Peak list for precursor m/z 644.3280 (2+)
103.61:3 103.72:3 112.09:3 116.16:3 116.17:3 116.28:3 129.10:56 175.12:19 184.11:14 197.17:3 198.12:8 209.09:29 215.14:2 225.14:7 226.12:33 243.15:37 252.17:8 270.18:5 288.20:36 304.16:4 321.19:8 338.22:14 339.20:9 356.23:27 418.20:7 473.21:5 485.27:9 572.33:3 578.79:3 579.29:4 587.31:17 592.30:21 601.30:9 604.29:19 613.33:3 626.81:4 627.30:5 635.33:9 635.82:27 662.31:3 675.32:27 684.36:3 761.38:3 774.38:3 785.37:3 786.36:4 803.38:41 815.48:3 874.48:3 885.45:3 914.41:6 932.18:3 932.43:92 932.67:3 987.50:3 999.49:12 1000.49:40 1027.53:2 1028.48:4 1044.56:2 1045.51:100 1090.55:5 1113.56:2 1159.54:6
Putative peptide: NKLEQAWNER (prob. 0.99)
Modifications: none
Protein match: Phenylalanine--tRNA ligase alpha subunit (pheS, A0A8S0WVZ3)
Residues: 69-78
Taxon: Acididesulfobacillus acetoxydans
Peaks accounted for: 112.09 (immonium R-NH3); 175.12 (y_1); 225.14 (b_2-H2O); 226.12 (b_2-NH3); 243.15 (b_2); 304.16 (y_2); 338.22 (b_3-H2O); 339.20 (b_3-NH3); 356.23 (b_3); 485.27 (b_4); 578.79 (y_9-NH3²⁺); 579.29 (y_9-NH3²⁺ 13C); 587.31 (y_9²⁺); 604.29 (y_4); 613.33 (b_5); 635.33 (precursor-H2O²⁺); 635.82 (precursor-NH3²⁺); 675.32 (y_5); 785.37 (y_6-H2O); 786.36 (y_6-NH3); 803.38 (y_6); 914.41 (y_7-H2O); 932.43 (y_7); 1028.48 (y_8-NH3); 1045.51 (y_8)

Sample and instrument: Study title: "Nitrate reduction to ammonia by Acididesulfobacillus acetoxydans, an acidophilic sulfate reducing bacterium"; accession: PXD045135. The analysed material came from Acididesulfobacillus acetoxydans. The sample: strain: DSM 29876; material: cells; medium: anoxic basal medium with glycerol and yeast extract; time: mid-exponential phase; treatment: nitrate as electron acceptor (20 mM nitrate). Enzyme: trypsin. Fragmentation by HCD; spectra measured on Orbitrap Exploris 480.